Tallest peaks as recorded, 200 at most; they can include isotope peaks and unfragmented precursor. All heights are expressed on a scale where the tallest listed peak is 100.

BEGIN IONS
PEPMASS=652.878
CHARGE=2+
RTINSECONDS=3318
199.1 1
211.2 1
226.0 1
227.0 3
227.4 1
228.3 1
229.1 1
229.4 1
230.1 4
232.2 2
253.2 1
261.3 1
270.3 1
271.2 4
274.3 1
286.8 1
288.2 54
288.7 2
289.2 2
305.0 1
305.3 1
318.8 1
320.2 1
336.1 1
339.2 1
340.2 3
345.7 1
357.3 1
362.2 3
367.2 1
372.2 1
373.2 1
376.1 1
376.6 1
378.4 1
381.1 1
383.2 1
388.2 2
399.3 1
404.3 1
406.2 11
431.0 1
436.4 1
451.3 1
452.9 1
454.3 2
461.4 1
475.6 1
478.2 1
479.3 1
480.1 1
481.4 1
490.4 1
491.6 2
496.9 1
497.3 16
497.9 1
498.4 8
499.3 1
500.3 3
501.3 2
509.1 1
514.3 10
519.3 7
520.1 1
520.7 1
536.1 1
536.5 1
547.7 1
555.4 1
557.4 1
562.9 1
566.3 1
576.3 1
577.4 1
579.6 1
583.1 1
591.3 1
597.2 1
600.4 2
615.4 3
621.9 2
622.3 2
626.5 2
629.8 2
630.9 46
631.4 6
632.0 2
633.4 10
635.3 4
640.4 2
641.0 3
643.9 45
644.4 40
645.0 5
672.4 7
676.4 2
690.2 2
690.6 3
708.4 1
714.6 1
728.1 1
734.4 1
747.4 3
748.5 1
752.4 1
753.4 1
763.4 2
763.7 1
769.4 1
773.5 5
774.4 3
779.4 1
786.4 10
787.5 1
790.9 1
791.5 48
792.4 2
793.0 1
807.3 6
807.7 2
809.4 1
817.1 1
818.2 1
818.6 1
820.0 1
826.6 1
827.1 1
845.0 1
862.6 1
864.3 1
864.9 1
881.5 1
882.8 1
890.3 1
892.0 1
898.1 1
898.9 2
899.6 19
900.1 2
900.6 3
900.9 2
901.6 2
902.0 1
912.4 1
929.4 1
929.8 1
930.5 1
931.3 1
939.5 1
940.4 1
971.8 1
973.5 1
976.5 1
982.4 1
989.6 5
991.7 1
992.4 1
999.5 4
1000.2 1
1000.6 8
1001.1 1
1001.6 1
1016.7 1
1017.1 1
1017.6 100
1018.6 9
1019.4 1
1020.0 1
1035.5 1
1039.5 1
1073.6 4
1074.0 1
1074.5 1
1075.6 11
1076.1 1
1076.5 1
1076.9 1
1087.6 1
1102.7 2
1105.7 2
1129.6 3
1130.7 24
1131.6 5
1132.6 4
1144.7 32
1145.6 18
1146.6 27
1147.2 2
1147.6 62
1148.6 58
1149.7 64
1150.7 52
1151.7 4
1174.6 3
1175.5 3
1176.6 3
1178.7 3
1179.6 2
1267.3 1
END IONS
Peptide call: [+304.2071]-TLNGTPELR, secure
Mods: a TMTpro tag on the N-terminus; Theoretical neutral mass: 1303.7421 Da; Intensity explained: 39%; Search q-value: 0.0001; Protein: Peptidase, M13 family (PepO) (KY5_7856, A0A291QN07); Protein positions: 312-320; Taxon: Streptomyces formicae; Observed mass: 1303.741 Da; Order taken from the database: P6-E7
Peaks accounted for: 288.2 y2; 514.3 y4; 786.4 y7; 899.6 y8; 406.2 b1; 519.3 b2; 633.4 b3; 690.6 b4; 791.5 b5; 1017.6 b7; 1130.7 b8; 271.2 y2-NH3; 497.3 y4-NH3; 773.5 b5-H2O; 999.5 b7-H2O; 1000.6 b7-NH3; 989.6 a7; 1102.7 a8; 643.9 precursor-H2O++; 787.5 y7 13C; 792.4 b5 13C; 1018.6 b7 13C; 1131.6 b8 13C

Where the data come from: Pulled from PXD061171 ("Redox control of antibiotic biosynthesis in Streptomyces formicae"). The sample was sourced from Streptomyces formicae. Sample conditions: material: whole-cell biomass; medium: SFM agar; time: 5 days growth. Proteins were subjected to digestion with trypsin. Setup: Orbitrap Eclipse, CID. Low-resolution MS/MS; allow 0.5 m/z on fragment masses.